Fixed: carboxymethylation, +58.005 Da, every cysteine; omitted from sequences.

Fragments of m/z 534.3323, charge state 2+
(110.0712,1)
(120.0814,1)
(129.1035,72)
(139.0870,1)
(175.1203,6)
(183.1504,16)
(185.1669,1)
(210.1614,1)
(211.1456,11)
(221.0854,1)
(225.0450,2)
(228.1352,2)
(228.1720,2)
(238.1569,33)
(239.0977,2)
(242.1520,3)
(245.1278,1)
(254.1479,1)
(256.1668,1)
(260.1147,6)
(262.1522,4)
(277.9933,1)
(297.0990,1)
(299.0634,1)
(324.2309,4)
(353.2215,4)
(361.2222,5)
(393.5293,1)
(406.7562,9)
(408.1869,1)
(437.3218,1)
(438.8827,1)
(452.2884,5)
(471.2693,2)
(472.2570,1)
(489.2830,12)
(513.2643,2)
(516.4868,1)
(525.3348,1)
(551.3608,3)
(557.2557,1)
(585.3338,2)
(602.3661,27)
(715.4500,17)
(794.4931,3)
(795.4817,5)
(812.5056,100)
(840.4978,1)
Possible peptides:
#1 [Formyl]-VKPLLQVSR [0.85]
#2 VK[Formyl]PLLQVSR [0.05]
Positional isomers that this scan does not fully resolve.
Chemical formula: C48H86N14O13; Calculated mass: 1066.6499 Da; Precursor mass error: +0.2 ppm; Bonds covered: 7 of 8; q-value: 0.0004; From protein: Myosin-9 (MYH9, P35579); Residues: 834-842; Observed mass: 1066.650 Da; Order taken from the database: V1-K2
Explained peaks under the best match:
y1: 175.1203
y2: 262.1522
y3: 361.2222
y4: 489.2830
y5: 602.3661
y6: 715.4500
y7: 812.5056
y7^2: 406.7562
b2: 256.1668
b3: 353.2215
y2-NH3: 245.1278
y4-H2O: 471.2693
y4-NH3: 472.2570
y5-NH3: 585.3338
y7-H2O: 794.4931
y7-NH3: 795.4817
b2-H2O: 238.1569
a2: 228.1720
prec-H2O^2: 525.3348
int(PL-CO): 183.1504
int(PL): 211.1456
int(QV): 228.1352
int(LQ): 242.1520
int(PLL): 324.2309
int(PLLQ): 452.2884
int(PLLQV): 551.3608

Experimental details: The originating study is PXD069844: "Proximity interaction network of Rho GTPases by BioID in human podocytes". The sample originates from Homo sapiens. Experimental condition: material: immortalized podocytes, streptavidin pulldown; treatment: BioID bait Cdc42; genotype: nucleotide-free mutant. Peptides were generated by digestion with trypsin. Instrument for these spectra: Orbitrap Fusion.